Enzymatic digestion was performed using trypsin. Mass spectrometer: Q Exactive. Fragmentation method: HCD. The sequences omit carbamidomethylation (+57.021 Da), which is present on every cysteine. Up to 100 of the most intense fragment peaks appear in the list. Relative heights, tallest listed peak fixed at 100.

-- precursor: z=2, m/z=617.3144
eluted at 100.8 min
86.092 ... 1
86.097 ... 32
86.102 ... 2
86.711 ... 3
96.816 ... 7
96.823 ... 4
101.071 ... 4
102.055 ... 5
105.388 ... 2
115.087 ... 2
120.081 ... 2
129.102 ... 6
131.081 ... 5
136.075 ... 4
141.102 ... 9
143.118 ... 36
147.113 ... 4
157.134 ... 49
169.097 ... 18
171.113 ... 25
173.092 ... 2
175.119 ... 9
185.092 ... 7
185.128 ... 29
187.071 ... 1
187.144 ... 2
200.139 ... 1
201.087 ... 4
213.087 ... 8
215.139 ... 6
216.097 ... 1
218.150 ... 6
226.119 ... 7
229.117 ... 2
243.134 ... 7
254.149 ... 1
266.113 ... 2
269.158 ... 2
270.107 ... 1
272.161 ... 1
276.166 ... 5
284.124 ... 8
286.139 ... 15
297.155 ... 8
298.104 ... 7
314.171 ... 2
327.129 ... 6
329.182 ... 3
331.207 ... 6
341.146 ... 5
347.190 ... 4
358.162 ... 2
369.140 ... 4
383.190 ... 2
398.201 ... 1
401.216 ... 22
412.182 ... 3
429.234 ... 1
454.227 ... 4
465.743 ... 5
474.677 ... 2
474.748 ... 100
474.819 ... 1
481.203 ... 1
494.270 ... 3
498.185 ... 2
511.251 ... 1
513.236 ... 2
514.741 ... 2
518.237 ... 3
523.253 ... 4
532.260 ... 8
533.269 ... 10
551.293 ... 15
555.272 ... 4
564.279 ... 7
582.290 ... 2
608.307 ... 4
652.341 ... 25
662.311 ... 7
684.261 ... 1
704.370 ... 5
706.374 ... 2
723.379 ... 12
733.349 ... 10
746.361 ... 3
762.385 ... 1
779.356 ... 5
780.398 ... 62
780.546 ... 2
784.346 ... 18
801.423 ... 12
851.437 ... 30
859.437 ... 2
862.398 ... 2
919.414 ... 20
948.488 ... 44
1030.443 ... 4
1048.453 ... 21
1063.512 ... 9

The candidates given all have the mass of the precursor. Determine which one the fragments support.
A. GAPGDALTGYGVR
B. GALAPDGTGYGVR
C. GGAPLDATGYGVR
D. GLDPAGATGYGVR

Choose D, GLDPAGATGYGVR. Counting the matched b and y ions gives 7 for A, 6 for B, 8 for C and 18 for D.

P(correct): 0.99
Labelled peaks:
  175.12 y1
  331.21 y3
  494.27 y4
  551.29 y5
  652.34 y6
  723.38 y7
  780.40 y8
  851.44 y9
  948.49 y10
  474.75 y10²⁺
  1063.51 y11
  532.26 y11²⁺
  171.11 b2
  286.14 b3
  383.19 b4
  454.23 b5
  511.25 b6
  582.29 b7
  762.39 y8-H2O
  465.74 y10-H2O²⁺
  523.25 y11-H2O²⁺
  564.28 b7-H2O
  143.12 a2
  608.31 precursor-H2O²⁺
  141.10 int. PA-CO
  169.10 int. PA
  173.09 int. AT
  185.09 int. DP-CO
  213.09 int. DP
  226.12 int. PAG
  229.12 int. LD
  284.12 int. DPA
  297.16 int. PAGA
  341.15 int. DPAG
  398.20 int. PAGAT
  86.10 immonium L/I
  136.08 immonium Y
Likely co-fragmented peptide: ALEGEAEWEAK (2+), giving y1 147.11, b2 185.13, y2 218.15, b3 314.17, y3 347.19, y4 533.27, y5 662.31, y6 733.35, y7 862.40, y8 919.41, y9 1048.45